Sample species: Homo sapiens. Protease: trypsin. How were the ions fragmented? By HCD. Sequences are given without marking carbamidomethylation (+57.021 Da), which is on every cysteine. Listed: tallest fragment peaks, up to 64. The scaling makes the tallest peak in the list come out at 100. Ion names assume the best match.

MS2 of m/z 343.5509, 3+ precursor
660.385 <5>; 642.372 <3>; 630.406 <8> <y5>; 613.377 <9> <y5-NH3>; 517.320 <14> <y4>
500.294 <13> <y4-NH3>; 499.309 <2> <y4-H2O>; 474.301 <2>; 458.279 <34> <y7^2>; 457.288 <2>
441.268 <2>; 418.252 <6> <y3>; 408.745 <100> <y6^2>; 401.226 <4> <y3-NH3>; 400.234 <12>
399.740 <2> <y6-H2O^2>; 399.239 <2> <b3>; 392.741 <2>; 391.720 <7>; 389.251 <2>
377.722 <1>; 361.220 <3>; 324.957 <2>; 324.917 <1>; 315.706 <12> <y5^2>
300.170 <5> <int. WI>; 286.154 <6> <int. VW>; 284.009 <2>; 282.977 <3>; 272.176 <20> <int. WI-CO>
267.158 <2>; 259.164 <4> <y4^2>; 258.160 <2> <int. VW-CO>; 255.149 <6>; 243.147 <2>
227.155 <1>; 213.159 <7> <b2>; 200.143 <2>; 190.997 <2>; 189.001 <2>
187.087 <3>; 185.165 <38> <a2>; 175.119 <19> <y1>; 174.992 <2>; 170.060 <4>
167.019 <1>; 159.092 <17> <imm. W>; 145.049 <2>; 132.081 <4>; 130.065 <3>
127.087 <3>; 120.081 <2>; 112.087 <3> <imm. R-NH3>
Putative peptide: LVWIVSRR
Chance of being right: 99%
Next best: nothing close
Modified residues: none | Calculated monoisotopic mass: 1027.6291 Da | Intensity explained: 78% | Bond coverage: 6 of 7 | Source protein: Cyclin-G2 (CCNG2, Q16589) | Protein positions: 268-275 | Organism: Homo sapiens | Measured neutral mass: 1027.631 Da